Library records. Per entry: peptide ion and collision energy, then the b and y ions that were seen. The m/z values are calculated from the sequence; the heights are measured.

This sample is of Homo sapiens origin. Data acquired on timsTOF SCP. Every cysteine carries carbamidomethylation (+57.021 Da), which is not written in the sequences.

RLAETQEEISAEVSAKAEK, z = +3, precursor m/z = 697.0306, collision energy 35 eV
> 466.7560=100.0 (y9 2+)
> 414.7141=93.2 (b7 2+)
> 828.4210=86.4 (b7)
> 510.2720=83.0 (y10 2+)
> 679.3333=82.3 (b12 2+)
> 535.7775=81.0 (b9 2+)
> 579.2935=79.6 (b10 2+)
> 431.2375=77.5 (y8 2+)
> 810.4098=77.5 (y15 2+)
> 932.5048=64.6 (y9)
> 633.3566=63.3 (y6)
> 479.2354=59.2 (b8 2+)
> 732.4250=57.8 (y7)
> 475.2875=56.4 (y4)
> 861.4677=53.1 (y8)
> 571.3198=51.7 (b5)
> 957.4636=51.0 (b8)
> 347.1925=47.6 (y3)
> 1019.5367=47.6 (y10)
> 699.3784=45.6 (b6)
> 470.2722=44.2 (b4)
> 1132.6208=38.8 (y11)
> 546.3246=32.0 (y5)
> 772.3835=20.4 (b14 2+)

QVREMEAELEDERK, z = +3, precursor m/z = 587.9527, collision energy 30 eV
> 676.3260=100.0 (y5)
> 487.2240=66.2 (b8 2+)
> 789.4101=50.5 (y6)
> 495.2485=48.2 (y8 2+)
> 432.2565=46.9 (y3)
> 547.2834=46.9 (y4)
> 422.7027=37.7 (b7 2+)
> 395.2087=36.7 (y6 2+)
> 338.6667=34.9 (y5 2+)
> 644.3185=34.9 (b5)
> 459.7300=33.3 (y7 2+)
> 387.1842=33.1 (b6 2+)
> 773.3610=32.1 (b6)
> 973.4407=31.3 (b8)
> 844.3982=28.5 (b7)
> 608.2874=28.2 (b10 2+)
> 665.8008=27.7 (b11 2+)
> 1086.5248=27.7 (b9)
> 303.2139=21.8 (y2)
> 543.7661=21.3 (b9 2+)
> 689.8114=15.9 (y11 2+)
> 513.2780=15.4 (b4)
> 384.2354=14.4 (b3)
> 989.4898=7.9 (y8)
> 918.4527=5.1 (y7)
> 730.3221=2.3 (b12 2+)

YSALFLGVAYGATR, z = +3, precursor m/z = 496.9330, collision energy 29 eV
> 638.3256=100.0 (y6)
> 404.2252=91.0 (y4)
> 567.2885=66.0 (y5)
> 752.3978=54.2 (b7)
> 907.4996=51.4 (y9)
> 347.2037=45.1 (y3)
> 582.2922=45.1 (b5)
> 322.1397=39.6 (b3)